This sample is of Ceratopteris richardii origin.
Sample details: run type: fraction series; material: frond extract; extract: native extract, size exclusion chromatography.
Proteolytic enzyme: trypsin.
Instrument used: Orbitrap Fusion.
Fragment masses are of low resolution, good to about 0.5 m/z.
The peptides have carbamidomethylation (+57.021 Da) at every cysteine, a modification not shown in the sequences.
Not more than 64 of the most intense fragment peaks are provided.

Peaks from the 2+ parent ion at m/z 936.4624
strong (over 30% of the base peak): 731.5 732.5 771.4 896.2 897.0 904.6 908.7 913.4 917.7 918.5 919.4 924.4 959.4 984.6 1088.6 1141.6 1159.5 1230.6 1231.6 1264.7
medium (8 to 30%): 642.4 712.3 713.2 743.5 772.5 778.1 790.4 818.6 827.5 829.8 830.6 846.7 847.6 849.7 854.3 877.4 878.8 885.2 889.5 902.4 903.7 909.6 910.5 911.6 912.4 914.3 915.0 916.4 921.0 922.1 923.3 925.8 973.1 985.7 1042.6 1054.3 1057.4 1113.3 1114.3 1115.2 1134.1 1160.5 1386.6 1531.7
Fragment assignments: {"y6": 731.5, "y8 +EV": 959.4, "y9 +E": 1088.6, "y10 +A": 1159.5, "y11 +A": 1230.6, "y13 +GV": 1386.6, "b7": 642.4, "b10 +AAE": 913.4, "b11 +E": 1042.6, "b12 +V": 1141.6, "b15 +NYI": 1531.7, "b8 or y6-H2O": 713.2, "y6 M+1": 732.5, "b10 M+1": 914.3, "y10 M+1": 1160.5, "y11 M+1": 1231.6}
Ranking:
1. ALVDSGVAAEEVNYINAH | probable, 90%
Modified residues: none
Calculated monoisotopic mass: 1870.9061 Da
Share of listed intensity explained: 30%
Bond coverage: 8 of 17
Protein match: 3-oxoacyl-[acyl-carrier-protein] synthase I, chloroplastic (KP509_22G047800, A0A8T2S7H5)
Protein's organism: Ceratopteris richardii
Measured neutral mass: 1870.910 Da
Termini: one end was not made by the enzyme